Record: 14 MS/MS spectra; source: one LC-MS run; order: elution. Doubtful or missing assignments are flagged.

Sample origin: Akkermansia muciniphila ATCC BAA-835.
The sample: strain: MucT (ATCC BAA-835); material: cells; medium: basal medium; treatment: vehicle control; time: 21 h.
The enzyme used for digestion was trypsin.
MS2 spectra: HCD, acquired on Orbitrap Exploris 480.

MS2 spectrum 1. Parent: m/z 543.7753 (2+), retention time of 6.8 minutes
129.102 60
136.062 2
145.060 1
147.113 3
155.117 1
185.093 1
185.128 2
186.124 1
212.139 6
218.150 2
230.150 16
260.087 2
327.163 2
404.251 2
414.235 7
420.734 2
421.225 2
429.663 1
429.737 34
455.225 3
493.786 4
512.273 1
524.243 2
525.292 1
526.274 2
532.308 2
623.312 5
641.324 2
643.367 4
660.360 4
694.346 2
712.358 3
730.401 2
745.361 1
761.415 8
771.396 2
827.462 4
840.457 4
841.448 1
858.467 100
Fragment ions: y1 +K 147.113, y6 643.367, y7 +S 730.401, y8 +P 827.462, y8++ 414.235, b2 +SG 145.060, b3 +D 260.087, y1-H2O 129.102
Candidate: SGDPSPSSPKK
Confidence: 90%
Alternative assignments: none
Probable second peptide in the scan: TKPTQQSVAK (2+, m/z 544.31): y2 218.150, b2 230.150, y4 404.251, y5 532.308, y7 761.415, b7 771.396, y8 858.467

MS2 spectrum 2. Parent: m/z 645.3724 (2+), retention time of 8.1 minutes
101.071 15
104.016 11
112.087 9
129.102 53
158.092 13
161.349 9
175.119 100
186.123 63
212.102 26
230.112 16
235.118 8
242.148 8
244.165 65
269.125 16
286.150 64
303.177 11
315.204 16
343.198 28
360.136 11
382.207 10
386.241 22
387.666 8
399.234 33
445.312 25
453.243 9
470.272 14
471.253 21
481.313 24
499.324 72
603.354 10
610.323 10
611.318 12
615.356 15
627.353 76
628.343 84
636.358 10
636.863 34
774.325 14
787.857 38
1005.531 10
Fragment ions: y1 +R 175.119, y8 1005.531, y1-NH3 158.092, precursor-H2O++ 636.358, precursor-NH3++ 636.863, immonium R-NH3 112.087
Candidate: KRTEKEVLMR
Confidence: 60%
Alternative assignments: another sequence or form [40%]

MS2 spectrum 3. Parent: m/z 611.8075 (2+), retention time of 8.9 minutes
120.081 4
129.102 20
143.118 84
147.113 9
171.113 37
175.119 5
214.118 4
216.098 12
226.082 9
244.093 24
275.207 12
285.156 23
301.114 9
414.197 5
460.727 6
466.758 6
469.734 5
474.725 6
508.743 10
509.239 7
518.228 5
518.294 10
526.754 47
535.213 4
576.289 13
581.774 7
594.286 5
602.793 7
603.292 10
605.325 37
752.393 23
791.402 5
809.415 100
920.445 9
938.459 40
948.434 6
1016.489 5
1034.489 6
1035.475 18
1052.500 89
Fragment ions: y1 +K 147.113, y2 +K 275.207, y5 +GGE 518.294, y6 +S 605.325, y7 +F 752.393, y8 +G 809.415, y9 +E 938.459, y9++ 469.734, y10 +N 1052.500, y10++ 526.754, y11++ +V 576.289, b2 +AV 171.113, b3 +N 285.156, b4 +E 414.197, y1-H2O 129.102, y8-H2O 791.402, y9-H2O 920.445, y9-H2O++ 460.727, y10-H2O 1034.489, y10-NH3 1035.475, a2 143.118, precursor-NH3++ 603.292, int(VN) 214.118, int(NE-CO) 216.098, int(NE-H2O) 226.082, int(NE) 244.093, int(NEG) 301.114, immonium F 120.081
Candidate: AVNEGFSGGEKK
Confidence: 99%
Alternative assignments: none

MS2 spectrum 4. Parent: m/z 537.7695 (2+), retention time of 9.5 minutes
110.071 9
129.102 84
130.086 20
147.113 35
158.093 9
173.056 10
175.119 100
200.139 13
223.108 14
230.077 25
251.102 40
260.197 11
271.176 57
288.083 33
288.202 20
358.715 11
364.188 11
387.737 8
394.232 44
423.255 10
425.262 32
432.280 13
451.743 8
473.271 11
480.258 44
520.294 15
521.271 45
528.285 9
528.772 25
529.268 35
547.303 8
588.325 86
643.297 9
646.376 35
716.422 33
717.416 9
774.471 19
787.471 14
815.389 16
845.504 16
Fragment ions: y1 +R 175.119, y2 +L 288.202, y3 +H 425.262, y4 +Y 588.325, y5 +K 716.422, y5++ 358.715, y6++ +A 394.232, y7++ +D 451.743, y8++ +G 480.258, b2 +DG 173.056, b3 +D 288.083, y1-NH3 158.093, y2-NH3 271.176, int(AK) 200.139, immonium H 110.071
Candidate: DGDAKYHLR
Confidence: 99%
Alternative assignments: none

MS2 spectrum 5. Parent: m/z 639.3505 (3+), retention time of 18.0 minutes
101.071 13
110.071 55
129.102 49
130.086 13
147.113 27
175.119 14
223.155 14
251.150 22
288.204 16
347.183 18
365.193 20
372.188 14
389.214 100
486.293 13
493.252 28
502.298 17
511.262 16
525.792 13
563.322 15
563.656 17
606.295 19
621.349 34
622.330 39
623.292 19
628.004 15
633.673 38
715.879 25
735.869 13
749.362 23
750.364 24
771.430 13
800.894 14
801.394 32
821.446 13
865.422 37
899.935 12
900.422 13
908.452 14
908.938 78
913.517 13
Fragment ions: y1 +K 147.113, y4 +PLE 486.293, y14+++ 563.322, b12++ 715.879, y1-H2O 129.102, y1-NH3 130.086, precursor-NH3+++ 633.673, immonium H 110.071, y14+++ iso1 563.656
Candidate: NNHENKPVRDLLPLEK
Confidence: 60%
Alternative assignments: another sequence or form [40%]

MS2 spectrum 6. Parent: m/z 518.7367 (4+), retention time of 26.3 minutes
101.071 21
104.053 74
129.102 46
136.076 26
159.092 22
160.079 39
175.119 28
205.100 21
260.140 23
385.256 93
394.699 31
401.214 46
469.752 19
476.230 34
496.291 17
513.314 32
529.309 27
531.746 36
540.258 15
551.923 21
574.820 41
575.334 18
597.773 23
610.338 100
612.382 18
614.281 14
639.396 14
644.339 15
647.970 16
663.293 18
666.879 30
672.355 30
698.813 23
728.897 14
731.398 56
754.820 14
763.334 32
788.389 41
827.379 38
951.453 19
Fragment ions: y1 +R 175.119, y3 +PE 401.214, y4 +K 529.309, y5 +D 644.339, y7 +GS 788.389, y7++ 394.699, y8 +Y 951.453, y8++ 476.230, y9++ +Q 540.258, y10++ +D 597.773, y11++ +M 663.293, y12++ +A 698.813, y13++ +E 763.334, y14++ +K 827.379, y14+++ 551.923, y9-NH3++ 531.746, y13-NH3++ 754.820, a2 205.100, immonium Q 101.071, immonium M 104.053, immonium Y 136.076, immonium W 159.092
Candidate: MTWKEAMDQYGSDKPER
Confidence: 99%
Alternative assignments: none

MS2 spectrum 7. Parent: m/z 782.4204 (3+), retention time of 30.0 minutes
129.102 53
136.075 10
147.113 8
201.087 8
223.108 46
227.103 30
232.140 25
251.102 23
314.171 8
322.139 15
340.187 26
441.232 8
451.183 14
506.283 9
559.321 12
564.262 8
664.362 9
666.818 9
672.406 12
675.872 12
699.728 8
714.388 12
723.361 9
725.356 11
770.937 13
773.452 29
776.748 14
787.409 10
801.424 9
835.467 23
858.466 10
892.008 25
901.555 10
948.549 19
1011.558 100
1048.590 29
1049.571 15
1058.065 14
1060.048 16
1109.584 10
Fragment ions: y2 +GR 232.140, y5 +IVD 559.321, y6 +L 672.406, y7 +T 773.452, y8 +K 901.555, precursor-NH3+++ 776.748
Candidate: KVISGRDMADEELKTLIVDGR
Confidence: 90%
Alternative assignments: none
Probable second peptide in the scan: LTPEIPLSPSINGAR (2+, m/z 782.94): b4 441.232, y7 714.388, y8 801.424, y10 1011.558

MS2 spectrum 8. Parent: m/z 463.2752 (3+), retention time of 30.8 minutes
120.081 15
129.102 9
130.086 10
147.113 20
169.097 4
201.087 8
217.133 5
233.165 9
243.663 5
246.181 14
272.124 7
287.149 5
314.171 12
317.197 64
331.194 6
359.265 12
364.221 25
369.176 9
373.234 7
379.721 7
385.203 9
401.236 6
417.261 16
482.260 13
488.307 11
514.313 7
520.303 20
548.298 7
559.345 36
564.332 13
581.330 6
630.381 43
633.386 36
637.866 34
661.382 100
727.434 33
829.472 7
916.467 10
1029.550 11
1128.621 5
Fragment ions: y1 +K 147.113, y2 +V 246.181, y3 +L 359.265, y4 +E 488.307, y5 +A 559.345, y6 +A 630.381, y7 +P 727.434, y7++ 364.221, y10++ +RPF 564.332, y11++ +F 637.866, b3 +LFR 417.261, b4 +P 514.313, b5 +F 661.382, b5++ 331.194, b6++ +P 379.721, b7 +A 829.472, b9 +AE 1029.550, y1-H2O 129.102, y1-NH3 130.086, a2 233.165, a5 633.386, int(PA) 169.097, int(AE) 201.087, int(AAE) 272.124, int(AEL) 314.171, int(PAAE) 369.176, int(PAAEL) 482.260, int(FRPF) 548.298, int(PAAELV) 581.330, immonium F 120.081
Candidate: LFRPFPAAELVK
Confidence: 99%
Alternative assignments: none

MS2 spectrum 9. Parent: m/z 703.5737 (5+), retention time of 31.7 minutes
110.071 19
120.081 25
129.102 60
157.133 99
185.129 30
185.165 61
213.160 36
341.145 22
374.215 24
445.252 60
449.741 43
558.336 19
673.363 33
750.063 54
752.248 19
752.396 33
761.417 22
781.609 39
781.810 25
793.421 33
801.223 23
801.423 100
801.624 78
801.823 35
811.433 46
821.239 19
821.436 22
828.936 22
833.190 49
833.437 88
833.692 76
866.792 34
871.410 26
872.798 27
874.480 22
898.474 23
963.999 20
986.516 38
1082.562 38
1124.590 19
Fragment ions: y4 374.215, y5 +A 445.252, y6 +I 558.336, y7 +D 673.363, y8 +Q 801.423, y9 +P 898.474, y9++ 449.741, y11 +PS 1082.562, b2 +AI 185.129, b23+++ 811.433, b25+++ +PS 872.798, a2 157.133, int(PQD) 341.145, immonium H 110.071, immonium F 120.081
Candidate: AIGGSRVQVADLLRPNGNLHSFEPSPQDIAAAGR
Confidence: 55%
Alternative assignments: another sequence or form [45%]

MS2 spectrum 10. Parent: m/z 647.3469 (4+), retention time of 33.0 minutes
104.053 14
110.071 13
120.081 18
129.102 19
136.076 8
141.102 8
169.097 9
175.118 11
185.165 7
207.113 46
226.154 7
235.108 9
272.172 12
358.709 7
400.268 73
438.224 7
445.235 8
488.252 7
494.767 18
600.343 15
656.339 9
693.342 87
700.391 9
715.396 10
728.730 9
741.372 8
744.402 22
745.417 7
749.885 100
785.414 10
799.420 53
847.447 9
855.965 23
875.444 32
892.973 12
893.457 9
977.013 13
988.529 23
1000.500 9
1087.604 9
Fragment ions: y3 +PRK 400.268, y6 +TVD 715.396, y12++ 700.391, y19+++ 728.730, b2 +SF 235.108, y1-H2O 129.102, a2 207.113, int(PKFD) 488.252, int(PAPKFD) 656.339, immonium H 110.071, immonium F 120.081
Candidate: SFPAPKFDPTVTVSFHLTVDPRK
Confidence: 60%
Alternative assignments: another sequence or form [40%]

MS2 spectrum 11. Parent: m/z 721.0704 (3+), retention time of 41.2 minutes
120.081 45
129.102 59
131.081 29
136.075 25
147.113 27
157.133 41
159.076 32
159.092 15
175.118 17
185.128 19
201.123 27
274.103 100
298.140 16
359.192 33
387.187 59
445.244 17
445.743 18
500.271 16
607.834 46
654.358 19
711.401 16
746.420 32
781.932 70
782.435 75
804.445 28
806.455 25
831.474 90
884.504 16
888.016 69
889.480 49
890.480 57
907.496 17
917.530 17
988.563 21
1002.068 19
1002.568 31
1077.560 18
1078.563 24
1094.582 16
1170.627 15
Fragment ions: y1 +K 147.113, y10 1094.582, y12++ +GR 654.358, y14++ +AI 746.420, y15++ +A 781.932, y16++ +V 831.474, y17++ +I 888.016, y19++ +DI 1002.068, b2 +SA 159.076, b3 +D 274.103, b4 +I 387.187, b5 +I 500.271, y1-H2O 129.102, y10-NH3 1077.560, a2 131.081, a4 359.192, int(AI-CO) 157.133, int(AI) 185.128, int(VT) 201.123, immonium F 120.081, y15++ iso1 782.435, y19++ iso1 1002.568, y10-NH3 iso1 1078.563
Candidate: SADIIVAAIGRPAFVTADFVK
Confidence: 90%
Alternative assignments: none

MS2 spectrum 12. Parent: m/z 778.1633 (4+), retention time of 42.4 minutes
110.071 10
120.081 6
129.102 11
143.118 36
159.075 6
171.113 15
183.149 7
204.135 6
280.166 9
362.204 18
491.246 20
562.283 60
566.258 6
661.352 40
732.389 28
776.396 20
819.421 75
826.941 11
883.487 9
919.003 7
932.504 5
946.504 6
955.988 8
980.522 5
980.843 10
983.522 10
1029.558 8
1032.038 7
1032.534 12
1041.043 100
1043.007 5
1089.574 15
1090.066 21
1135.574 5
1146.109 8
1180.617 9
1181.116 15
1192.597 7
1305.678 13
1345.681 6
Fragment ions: y2 +GK 204.135, y4 +GT 362.204, y5 +E 491.246, y6 +A 562.283, y7 +V 661.352, y8 +A 732.389, y9 +S 819.421, y10 +L 932.504, y11 +P 1029.558, b2 +GL 171.113, b10 1135.574, b11 +G 1192.597, b12 +L 1305.678, b15++ +PIH 826.941, b16++ +I 883.487, b17++ +A 919.003, b18++ +E 983.522, b19++ +D 1041.043, b21++ +PL 1146.109, y1-H2O 129.102, b19-H2O++ 1032.038, b19-NH3++ 1032.534, b22-H2O++ 1180.617, b22-NH3++ 1181.116, a2 143.118, int(TG) 159.075, immonium H 110.071
Candidate: GLDQLLHEQTGLPIHIAEDPLSAVAEGTGK
Confidence: 99%
Alternative assignments: none

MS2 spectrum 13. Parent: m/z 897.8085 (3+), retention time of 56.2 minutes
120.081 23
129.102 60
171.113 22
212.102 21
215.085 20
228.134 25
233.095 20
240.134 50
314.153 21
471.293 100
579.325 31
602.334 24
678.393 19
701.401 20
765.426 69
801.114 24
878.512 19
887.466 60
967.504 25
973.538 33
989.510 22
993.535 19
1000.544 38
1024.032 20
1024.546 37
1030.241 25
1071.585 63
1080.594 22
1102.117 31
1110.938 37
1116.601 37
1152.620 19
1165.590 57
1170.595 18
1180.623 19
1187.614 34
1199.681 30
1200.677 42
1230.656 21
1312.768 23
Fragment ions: y5 579.325, y6 +V 678.393, y7 +S 765.426, y8 +I 878.512, y9 +D 993.535, y11 +GD 1165.590, y18++ 967.504, y20++ +LL 1080.594, y22++ +EA 1180.623, b2 +MT 233.095, y20-H2O++ 1071.585, b2-H2O 215.085, b3-H2O 314.153, immonium F 120.081
Candidate: MTVEALLNQVGKELGDDISVASFVR
Confidence: 90%
Alternative assignments: none

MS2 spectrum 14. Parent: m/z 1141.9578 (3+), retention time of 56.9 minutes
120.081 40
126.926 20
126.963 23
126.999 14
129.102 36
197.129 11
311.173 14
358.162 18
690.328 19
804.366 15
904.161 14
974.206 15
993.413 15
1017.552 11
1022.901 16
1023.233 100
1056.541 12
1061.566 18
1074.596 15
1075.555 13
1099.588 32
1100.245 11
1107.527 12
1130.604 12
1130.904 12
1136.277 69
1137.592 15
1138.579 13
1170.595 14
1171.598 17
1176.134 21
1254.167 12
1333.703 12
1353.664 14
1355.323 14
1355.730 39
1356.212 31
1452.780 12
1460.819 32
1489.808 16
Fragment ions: y10 1074.596, y28+++ 1022.901, b3 +EID 358.162, b19++ 1061.566, y1-H2O 129.102, y11-H2O 1171.598, precursor-NH3+++ 1136.277, immonium F 120.081
Candidate: EIDFPIPGNDDAVRSIRLILDCIVKAINEGK
Confidence: 60%
Alternative assignments: another sequence or form [40%]